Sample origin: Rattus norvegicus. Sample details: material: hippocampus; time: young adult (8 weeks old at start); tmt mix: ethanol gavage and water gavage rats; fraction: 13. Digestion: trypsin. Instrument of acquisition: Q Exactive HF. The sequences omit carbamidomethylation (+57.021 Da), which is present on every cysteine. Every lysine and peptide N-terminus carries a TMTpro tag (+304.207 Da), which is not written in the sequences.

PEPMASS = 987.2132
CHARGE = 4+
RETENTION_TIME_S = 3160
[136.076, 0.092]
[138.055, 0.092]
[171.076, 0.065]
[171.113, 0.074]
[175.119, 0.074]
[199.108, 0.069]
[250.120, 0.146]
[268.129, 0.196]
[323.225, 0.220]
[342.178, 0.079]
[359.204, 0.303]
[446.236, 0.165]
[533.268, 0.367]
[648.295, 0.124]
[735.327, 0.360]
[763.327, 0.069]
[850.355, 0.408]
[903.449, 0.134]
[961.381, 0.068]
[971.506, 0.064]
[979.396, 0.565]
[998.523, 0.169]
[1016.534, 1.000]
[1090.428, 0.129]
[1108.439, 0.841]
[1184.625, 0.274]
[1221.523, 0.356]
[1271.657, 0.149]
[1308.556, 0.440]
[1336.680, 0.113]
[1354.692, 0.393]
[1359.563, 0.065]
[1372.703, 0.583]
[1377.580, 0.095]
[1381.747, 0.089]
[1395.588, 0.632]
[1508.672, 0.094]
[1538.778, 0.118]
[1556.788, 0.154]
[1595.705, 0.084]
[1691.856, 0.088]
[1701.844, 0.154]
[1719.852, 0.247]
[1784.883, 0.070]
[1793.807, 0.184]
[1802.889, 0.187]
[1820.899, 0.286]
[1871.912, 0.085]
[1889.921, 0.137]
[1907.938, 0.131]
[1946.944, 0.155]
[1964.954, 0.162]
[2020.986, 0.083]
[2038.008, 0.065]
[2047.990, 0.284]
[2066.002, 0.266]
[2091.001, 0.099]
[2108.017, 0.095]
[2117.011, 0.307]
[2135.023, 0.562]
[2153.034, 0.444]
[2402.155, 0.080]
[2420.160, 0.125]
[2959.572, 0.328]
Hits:
1. GEHSSTLPASTPSYTSGTSPTSLSSLEEDSDSSPSR	99%
Modified residues: only the fixed ones
Formula: C156[13C]7H258N42[15N]2O69
Theoretical neutral mass: 3944.8208 Da
Error: +0.7 ppm
Share of listed intensity explained: 84%
Cleavages seen: 26 of 35
From protein: Protein bassoon (Bsn, O88778)
Location: 972-1007
Species: Rattus norvegicus
Order not shown by the fragments: G1-T6, P8-A9, P12-S13, P20-T21, P34-S35
Ions assigned: 136.076 is Imm-Y | 171.113 is int TP-CO | 175.119 is y1 | 199.108 is int TP | 342.178 is y3-NH3 | 359.204 is y3 | 446.236 is y4 | 533.268 is y5 | 648.295 is y6 | 735.327 is y7 | 850.355 is y8 | 903.449 is b6 | 961.381 is y9-H2O | 979.396 is y9 | 998.523 is b7-H2O | 1016.534 is b7 | 1090.428 is y10-H2O | 1108.439 is y10 | 1184.625 is b9 | 1221.523 is y11 | 1271.657 is b10 | 1308.556 is y12 | 1354.692 is b11-H2O | 1372.703 is b11 | 1377.580 is y13-H2O | 1395.588 is y13 | 1508.672 is y14 | 1538.778 is b13-H2O | 1556.788 is b13 | 1595.705 is y15 | 1691.856 is a14 | 1701.844 is b14-H2O | 1719.852 is b14 | 1793.807 is y17 | 1802.889 is b15-H2O | 1820.899 is b15 | 1889.921 is b16-H2O | 1907.938 is b16 | 1946.944 is b17-H2O | 1964.954 is b17 | 2038.008 is a18 | 2047.990 is b18-H2O | 2066.002 is b18 | 2135.023 is b19-H2O | 2153.034 is b19 | 2420.160 is b22-H2O